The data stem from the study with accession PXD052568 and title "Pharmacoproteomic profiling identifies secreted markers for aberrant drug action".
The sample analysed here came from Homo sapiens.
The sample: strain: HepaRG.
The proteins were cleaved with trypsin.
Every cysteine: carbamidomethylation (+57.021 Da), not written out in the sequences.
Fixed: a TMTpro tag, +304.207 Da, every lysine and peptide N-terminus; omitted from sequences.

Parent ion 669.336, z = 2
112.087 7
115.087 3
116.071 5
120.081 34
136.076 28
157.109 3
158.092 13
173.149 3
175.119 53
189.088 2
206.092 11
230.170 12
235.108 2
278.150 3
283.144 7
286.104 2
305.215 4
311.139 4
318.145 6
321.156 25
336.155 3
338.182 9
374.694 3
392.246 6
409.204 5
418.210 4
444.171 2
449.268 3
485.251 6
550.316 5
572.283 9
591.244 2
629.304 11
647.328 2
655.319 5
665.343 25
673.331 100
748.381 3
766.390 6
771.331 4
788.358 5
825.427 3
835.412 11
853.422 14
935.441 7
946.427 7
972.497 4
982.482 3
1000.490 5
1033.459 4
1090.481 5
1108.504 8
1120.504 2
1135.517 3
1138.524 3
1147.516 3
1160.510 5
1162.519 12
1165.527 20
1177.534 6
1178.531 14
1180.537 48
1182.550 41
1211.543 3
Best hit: SGTDTSFYR, 0.99
Calculated monoisotopic mass: 1336.6584 Da
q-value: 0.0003
Source protein: von Willebrand factor A domain-containing protein 8 (VWA8, A3KMH1)
Location: 1395-1403
Protein's organism: Homo sapiens
Precursor neutral mass: 1336.657 Da
Ion assignments:
* 175.119 = y1
* 338.182 = y2
* 485.251 = y3
* 572.283 = y4
* 673.331 = y5
* 788.358 = y6
* 946.427 = y8
* 392.246 = b1
* 449.268 = b2
* 550.316 = b3
* 665.343 = b4
* 766.390 = b5
* 853.422 = b6
* 1000.490 = b7
* 157.109 = y1-H2O
* 158.092 = y1-NH3
* 321.156 = y2-NH3
* 655.319 = y5-H2O
* 771.331 = y6-NH3
* 647.328 = b4-H2O
* 748.381 = b5-H2O
* 835.412 = b6-H2O
* 982.482 = b7-H2O
* 825.427 = a6
* 972.497 = a7
* 189.088 = TS internal
* 235.108 = SF internal
* 283.144 = FY-CO internal
* 311.139 = FY internal
* 318.145 = TSF-H2O internal
* 336.155 = TSF internal
* 112.087 = imm. R-NH3
* 120.081 = imm. F
* 136.076 = imm. Y
* 305.215 = whole tag